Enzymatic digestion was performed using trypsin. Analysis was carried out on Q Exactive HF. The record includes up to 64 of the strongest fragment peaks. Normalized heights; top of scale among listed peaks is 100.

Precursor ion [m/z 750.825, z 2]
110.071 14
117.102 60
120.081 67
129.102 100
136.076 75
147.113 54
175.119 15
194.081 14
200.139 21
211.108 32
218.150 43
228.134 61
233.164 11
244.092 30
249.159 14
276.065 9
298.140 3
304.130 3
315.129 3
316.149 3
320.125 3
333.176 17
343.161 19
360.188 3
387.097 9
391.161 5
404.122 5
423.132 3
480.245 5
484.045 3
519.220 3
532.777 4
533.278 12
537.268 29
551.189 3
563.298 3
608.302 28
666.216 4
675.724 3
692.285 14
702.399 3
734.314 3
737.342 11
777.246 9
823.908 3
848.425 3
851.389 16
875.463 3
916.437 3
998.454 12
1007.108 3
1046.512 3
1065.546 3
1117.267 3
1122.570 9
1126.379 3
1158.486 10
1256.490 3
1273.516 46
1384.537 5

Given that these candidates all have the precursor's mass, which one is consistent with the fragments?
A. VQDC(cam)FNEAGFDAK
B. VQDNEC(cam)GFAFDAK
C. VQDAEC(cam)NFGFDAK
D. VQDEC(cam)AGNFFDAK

Choice A, VQDC(cam)FNEAGFDAK.

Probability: 99%
Marked peaks: 147.113: y1, 218.150: y2, 333.176: y3, 480.245: y4, 537.268: y5, 608.302: y6, 737.342: y7, 851.389: y8, 998.454: y9, 1158.486: y10, 1273.516: y11, 228.134: b2, 343.161: b3, 129.102: y1-H2O, 316.149: y3-NH3, 1256.490: y11-NH3, 1384.537: y12-NH3, 692.285: y12-H2O^2+, 211.108: b2-NH3, 200.139: a2, 244.092: internal-QD, 276.065: internal-DC(cam), 315.129: internal-NEA, 320.125: internal-GFD, 391.161: internal-FNE, 404.122: internal-QDC(cam), 423.132: internal-DC(cam)F, 551.189: internal-QDC(cam)F, 120.081: imm(F)